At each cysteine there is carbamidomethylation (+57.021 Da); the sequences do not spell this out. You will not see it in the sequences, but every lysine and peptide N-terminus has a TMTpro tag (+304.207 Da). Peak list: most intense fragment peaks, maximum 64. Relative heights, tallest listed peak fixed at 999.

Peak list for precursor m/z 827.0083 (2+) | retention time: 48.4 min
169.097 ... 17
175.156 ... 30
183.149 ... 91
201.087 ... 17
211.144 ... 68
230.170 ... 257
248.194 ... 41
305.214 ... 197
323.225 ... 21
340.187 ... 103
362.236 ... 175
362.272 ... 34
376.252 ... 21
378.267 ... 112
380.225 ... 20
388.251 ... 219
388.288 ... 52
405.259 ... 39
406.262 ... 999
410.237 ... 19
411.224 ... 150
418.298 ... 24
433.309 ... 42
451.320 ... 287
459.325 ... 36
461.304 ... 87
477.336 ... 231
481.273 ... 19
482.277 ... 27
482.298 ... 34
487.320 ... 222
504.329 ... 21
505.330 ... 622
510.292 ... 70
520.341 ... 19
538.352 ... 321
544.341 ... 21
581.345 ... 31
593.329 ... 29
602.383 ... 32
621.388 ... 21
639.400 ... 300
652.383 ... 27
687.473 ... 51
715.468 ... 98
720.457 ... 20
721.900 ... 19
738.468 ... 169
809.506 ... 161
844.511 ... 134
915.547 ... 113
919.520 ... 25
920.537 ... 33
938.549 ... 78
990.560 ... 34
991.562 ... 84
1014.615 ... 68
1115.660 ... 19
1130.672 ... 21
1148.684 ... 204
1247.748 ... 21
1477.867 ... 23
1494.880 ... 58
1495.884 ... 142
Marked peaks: {"internal PI-28": 183.149, "internal EA": 201.087, "internal PI": 211.144, "whole tag": 305.214, "internal PIE": 340.187, "a1": 378.267, "y5(2+)": 405.259, "b1": 406.262, "internal PIEA": 411.224, "y1-18": 433.309, "y1": 451.320, "a2": 477.336, "b2-18": 487.320, "b2": 505.330, "internal PIEAV": 510.292, "y2-18": 520.341, "y2": 538.352, "b3": 602.383, "y3-18": 621.388, "y3": 639.400, "a4": 687.473, "b4": 715.468, "y4-18": 720.457, "y4": 738.468, "y5": 809.506, "b5": 844.511, "b6": 915.547, "y6-18": 920.537, "y6": 938.549, "b7": 1014.615, "b8": 1115.660, "y8-18": 1130.672, "y8": 1148.684, "y9": 1247.748}
Rank 1: TVPIEAVTSK (prob. 0.99)
Modifications: only the fixed ones
Precursor mass error: +0.9 ppm
Observed mass: 1652.002 Da
Order not shown by the fragments: none

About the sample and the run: Sample species: Rattus norvegicus. Conditions of this sample: material: whole brain. Digestion protease: trypsin. Spectra were acquired by HCD fragmentation; the instrument was Orbitrap Fusion.